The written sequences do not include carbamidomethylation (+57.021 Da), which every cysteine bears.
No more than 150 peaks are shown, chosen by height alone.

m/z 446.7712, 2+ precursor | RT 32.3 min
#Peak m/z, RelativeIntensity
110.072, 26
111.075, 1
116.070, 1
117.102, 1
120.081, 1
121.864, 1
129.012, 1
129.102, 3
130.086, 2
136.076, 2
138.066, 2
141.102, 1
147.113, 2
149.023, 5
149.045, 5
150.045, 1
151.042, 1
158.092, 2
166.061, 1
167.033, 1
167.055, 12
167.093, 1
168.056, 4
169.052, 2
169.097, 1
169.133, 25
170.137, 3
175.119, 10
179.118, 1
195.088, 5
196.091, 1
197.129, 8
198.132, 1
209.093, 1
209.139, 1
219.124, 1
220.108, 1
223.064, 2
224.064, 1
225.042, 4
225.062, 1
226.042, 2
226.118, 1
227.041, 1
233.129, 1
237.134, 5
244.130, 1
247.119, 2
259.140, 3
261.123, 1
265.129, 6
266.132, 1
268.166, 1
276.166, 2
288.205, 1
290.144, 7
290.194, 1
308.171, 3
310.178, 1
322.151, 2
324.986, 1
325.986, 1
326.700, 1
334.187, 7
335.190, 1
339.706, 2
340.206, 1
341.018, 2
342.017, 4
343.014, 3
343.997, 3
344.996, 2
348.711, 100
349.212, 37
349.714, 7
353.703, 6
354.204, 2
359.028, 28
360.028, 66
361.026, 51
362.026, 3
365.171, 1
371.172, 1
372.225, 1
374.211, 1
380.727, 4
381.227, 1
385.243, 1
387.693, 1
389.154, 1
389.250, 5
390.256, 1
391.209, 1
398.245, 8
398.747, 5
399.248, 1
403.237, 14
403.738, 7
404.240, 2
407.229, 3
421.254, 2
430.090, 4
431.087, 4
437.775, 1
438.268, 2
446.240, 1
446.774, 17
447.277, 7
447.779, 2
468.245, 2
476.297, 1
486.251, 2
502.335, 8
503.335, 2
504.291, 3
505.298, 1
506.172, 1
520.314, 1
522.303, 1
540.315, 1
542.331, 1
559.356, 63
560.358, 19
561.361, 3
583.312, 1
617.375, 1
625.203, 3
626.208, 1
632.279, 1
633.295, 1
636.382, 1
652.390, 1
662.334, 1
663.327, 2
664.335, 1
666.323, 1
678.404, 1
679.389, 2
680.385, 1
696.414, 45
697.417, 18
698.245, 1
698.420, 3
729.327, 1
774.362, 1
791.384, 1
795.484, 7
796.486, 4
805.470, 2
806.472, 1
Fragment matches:
348.711 y6^2
559.356 y5
696.414 y6
349.212 y6^2 isotope
110.072 Imm-H
169.133 a2
560.358 y5 isotope
697.417 y6 isotope
446.774 parent^2
175.119 y1
197.129 b2
398.245 y7^2
502.335 y4
447.277 parent^2 isotope
349.714 y6^2 2nd isotope
795.484 y7
334.187 b3
195.088 HG internal
389.250 y3
398.747 y7^2 isotope
237.134 VH internal
796.486 y7 isotope
698.420 y6 2nd isotope
170.137 a2 isotope
259.140 y2-NH3
308.171 HGL internal
504.291 b5
561.361 y5 2nd isotope
503.335 y4 isotope
679.389 y6-NH3
276.166 y2
339.706 y6-H2O^2
421.254 HGLL internal
447.779 parent^2 2nd isotope
158.092 y1-NH3
179.118 b2-H2O
372.225 y3-NH3
340.206 y6-H2O^2 isotope
335.190 b3 isotope
111.075 Imm-H isotope
198.132 b2 isotope
399.248 y7^2 2nd isotope
542.331 y5-NH3
391.209 b4
617.375 b6
209.139 VH-CO internal
390.256 y3 isotope
167.093 HG-CO internal
476.297 a5
505.298 b5 isotope
385.243 GLLT internal
196.091 HG internal isotope
678.404 y6-H2O
Rank 1: PVHGLLTR, 99%
Modified residues: none
Theoretical neutral mass: 891.5290 Da
Share of listed intensity explained: 60%
Cleavages seen: 7 of 7
Order not fixed by the main ion series: none

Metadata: The sample derives from Homo sapiens. Fragmentation method: HCD.